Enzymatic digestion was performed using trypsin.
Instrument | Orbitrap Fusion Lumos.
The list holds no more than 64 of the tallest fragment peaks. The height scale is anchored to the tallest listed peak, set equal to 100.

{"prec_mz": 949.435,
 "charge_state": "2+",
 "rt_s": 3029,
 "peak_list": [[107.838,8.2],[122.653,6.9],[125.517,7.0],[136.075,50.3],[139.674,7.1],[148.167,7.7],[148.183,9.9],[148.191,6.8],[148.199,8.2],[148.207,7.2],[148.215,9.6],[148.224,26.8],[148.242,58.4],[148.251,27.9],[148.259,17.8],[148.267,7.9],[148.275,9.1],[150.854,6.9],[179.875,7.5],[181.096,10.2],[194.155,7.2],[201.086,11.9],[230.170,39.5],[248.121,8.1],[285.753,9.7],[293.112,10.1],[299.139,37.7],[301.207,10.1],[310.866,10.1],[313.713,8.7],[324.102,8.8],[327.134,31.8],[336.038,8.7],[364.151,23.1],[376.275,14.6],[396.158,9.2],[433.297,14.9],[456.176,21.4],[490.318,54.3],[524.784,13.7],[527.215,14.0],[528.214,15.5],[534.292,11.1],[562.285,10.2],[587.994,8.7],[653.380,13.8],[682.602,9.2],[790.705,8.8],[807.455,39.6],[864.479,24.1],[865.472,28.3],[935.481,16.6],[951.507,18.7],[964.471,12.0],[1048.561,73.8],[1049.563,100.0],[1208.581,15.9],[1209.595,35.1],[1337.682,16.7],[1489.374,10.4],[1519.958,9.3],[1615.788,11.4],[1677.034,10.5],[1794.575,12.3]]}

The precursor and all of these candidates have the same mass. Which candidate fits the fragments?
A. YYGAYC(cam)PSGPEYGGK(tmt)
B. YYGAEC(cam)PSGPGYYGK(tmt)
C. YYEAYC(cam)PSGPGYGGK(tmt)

It's C: YYEAYC(cam)PSGPGYGGK(tmt). Matching b and y ions: 5 for A, 3 for B and 13 for C.

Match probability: 0.99
Fragment ions: {"y1": 376.275, "y2": 433.297, "y3": 490.318, "y4": 653.380, "y6": 807.455, "y7": 864.479, "y8": 951.507, "y9": 1048.561, "y9^2": 524.784, "y10": 1208.581, "b2": 327.134, "b3": 456.176, "b4": 527.215, "a2": 299.139, "internal YEA": 364.151, "Imm-Y": 136.075, "tag ion": 230.170}